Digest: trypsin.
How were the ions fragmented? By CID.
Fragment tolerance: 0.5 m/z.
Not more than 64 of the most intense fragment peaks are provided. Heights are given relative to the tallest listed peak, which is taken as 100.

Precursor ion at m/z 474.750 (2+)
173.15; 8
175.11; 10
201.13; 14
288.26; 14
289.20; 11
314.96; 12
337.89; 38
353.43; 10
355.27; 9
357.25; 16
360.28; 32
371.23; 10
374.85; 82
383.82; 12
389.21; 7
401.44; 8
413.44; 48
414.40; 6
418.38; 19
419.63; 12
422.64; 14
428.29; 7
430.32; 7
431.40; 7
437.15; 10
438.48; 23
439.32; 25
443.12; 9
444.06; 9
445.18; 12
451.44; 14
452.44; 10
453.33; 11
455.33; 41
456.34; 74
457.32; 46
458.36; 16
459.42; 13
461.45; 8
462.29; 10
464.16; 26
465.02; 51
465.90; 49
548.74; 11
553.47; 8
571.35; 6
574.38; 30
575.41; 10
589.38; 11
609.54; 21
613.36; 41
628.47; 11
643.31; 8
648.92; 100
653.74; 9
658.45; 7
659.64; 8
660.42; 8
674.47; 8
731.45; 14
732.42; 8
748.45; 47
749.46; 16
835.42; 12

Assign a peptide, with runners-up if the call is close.
ISC(pam)TIANR (90%)

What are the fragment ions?
  173.15 a2
  175.11 y1
  201.13 b2
  289.20 y2
  357.25 b3-H2O
  360.28 y3
  374.85 y6^2+
  418.38 y7^2+
  571.35 b5-H2O
  574.38 y5
  575.41 y5 M+1
  589.38 b5
  660.42 b6
  748.45 y6
  749.46 y6 M+1
  835.42 y7

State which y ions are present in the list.
y1, y2, y3, y5, y6 and y7.

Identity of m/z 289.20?
The signal at m/z 289.20 corresponds to y2, namely the last 2 residues (NR), charge 1+.

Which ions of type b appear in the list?
b2, b5 and b6.